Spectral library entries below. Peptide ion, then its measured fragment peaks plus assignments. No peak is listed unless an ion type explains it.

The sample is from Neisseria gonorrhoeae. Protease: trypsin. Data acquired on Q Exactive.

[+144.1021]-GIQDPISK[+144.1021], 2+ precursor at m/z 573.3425
{145.109, 8.6} (intact tag)
{174.136, 11.1} (a1)
{183.150, 3.5} (int. PI-CO)
{202.131, 29.9} (b1)
{211.144, 1.1} (int. PI)
{244.092, 2.1} (int. QD)
{287.220, 19.7} (a2)
{291.215, 22.4} (y1)
{298.176, 1.4} (int. PIS)
{315.215, 18.9} (b2)
{360.236, 3.3} (y2-H2O)
{378.247, 57.4} (y2)
{415.279, 6.2} (a3)
{443.274, 22.1} (b3)
{491.332, 9.7} (y3)
{541.273, 2.8} (b4-NH3)
{558.301, 68.5} (b4)
{564.831, 1.4} (prec-NH3++)
{570.373, 4.2} (y4-H2O)
{588.384, 100.0} (y4)
{655.359, 2.0} (b5)
{703.410, 6.2} (y5)
{740.444, 1.5} (a6)
{768.435, 2.6} (b6)
{814.448, 3.4} (y6-NH3)
{1145.679, 51.6} (prec)
P(correct): 0.99

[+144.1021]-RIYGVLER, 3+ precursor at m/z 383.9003
{112.087, 11.0} (Imm-R-NH3)
{136.076, 59.0} (Imm-Y)
{145.110, 8.6} (intact tag)
{158.093, 18.9} (y1-NH3)
{175.119, 85.9} (y1)
{185.166, 2.2} (int. VL-CO)
{207.650, 2.4} (b2++)
{209.126, 1.4} (y3++)
{213.160, 2.1} (int. VL)
{215.139, 19.9} (int. LE-CO)
{243.134, 14.0} (int. LE)
{270.183, 2.2} (int. GVL)
{273.215, 34.9} (a1)
{280.179, 7.0} (b3-H2O++)
{286.150, 3.5} (y2-H2O)
{287.134, 15.1} (y2-NH3)
{289.183, 9.1} (b3++)
{301.211, 42.4} (b1)
{304.162, 32.5} (y2)
{320.161, 2.2} (int. YGV)
{334.175, 2.3} (int. IYG)
{386.303, 35.4} (a2)
{397.268, 41.8} (b2-NH3)
{400.219, 9.9} (y3-NH3)
{417.245, 71.7} (y3)
{516.316, 18.0} (y4)
{549.364, 50.5} (a3)
{560.332, 12.4} (b3-NH3)
{573.334, 36.4} (y5)
{577.359, 11.0} (b3)
{606.386, 34.0} (a4)
{617.354, 26.0} (b4-NH3)
{634.381, 91.5} (b4)
{705.452, 100.0} (a5)
{733.447, 43.1} (b5)
{736.398, 9.9} (y6)
{849.486, 4.6} (y7)
{1149.684, 60.9} (prec)
P(correct): 0.99

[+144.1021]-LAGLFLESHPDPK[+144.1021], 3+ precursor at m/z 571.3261
{110.072, 23.5} (Imm-H)
{120.081, 7.2} (Imm-F)
{145.109, 9.8} (intact tag)
{197.104, 2.7} (int. SH-CO)
{213.087, 2.0} (int. PD)
{225.098, 4.0} (int. SH)
{230.199, 2.5} (a1)
{233.164, 1.6} (int. LF-CO)
{235.119, 1.1} (int. HP)
{242.150, 3.4} (int. AGL)
{258.193, 4.0} (b1)
{261.159, 1.0} (int. LF)
{291.215, 17.3} (y1)
{318.180, 1.3} (int. GLF)
{329.230, 1.6} (b2)
{350.145, 1.2} (int. HPD)
{370.257, 2.7} (y2-H2O)
{386.252, 18.8} (b3)
{388.267, 100.0} (y2)
{389.217, 1.3} (int. AGLF)
{437.178, 1.1} (int. SHPD)
{471.341, 13.7} (a4)
{499.336, 29.2} (b4)
{503.294, 1.4} (y3)
{600.347, 6.3} (y4)
{618.409, 6.8} (a5)
{646.404, 27.5} (b5)
{662.856, 1.3} (b11++)
{731.496, 1.8} (a6)
{737.409, 1.3} (y5)
{759.486, 10.4} (b6)
{860.536, 1.1} (a7)
{888.530, 8.0} (b7)
{957.556, 4.5} (b8-H2O)
{975.566, 4.1} (b8)
P(correct): 0.99

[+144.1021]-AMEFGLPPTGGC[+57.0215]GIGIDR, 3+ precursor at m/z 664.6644
{120.081, 9.4} (Imm-F)
{145.109, 62.6} (intact tag)
{158.092, 10.5} (y1-NH3)
{175.119, 63.6} (y1)
{216.146, 14.8} (b1)
{347.185, 10.8} (b2)
{448.234, 11.4} (a3)
{460.249, 13.7} (y4)
{476.228, 44.6} (b3)
{506.257, 7.3} (y15+++)
{623.297, 20.9} (b4)
{630.356, 16.9} (y6)
{680.319, 100.0} (b5)
{765.410, 13.6} (a6)
{790.387, 7.2} (y7)
{793.401, 23.1} (b6)
{847.412, 9.4} (y8)
{904.431, 44.5} (y9)
{1005.480, 50.0} (y10)
{1084.515, 15.0} (y11-H2O)
{1102.531, 82.1} (y11)
{1181.564, 27.1} (y12-H2O)
{1199.587, 88.1} (y12)
P(correct): 0.85
Runners-up: [+144.1021]-AMEFGLPPTGGC[+57.0215]GIGDIR (prob. 0.10)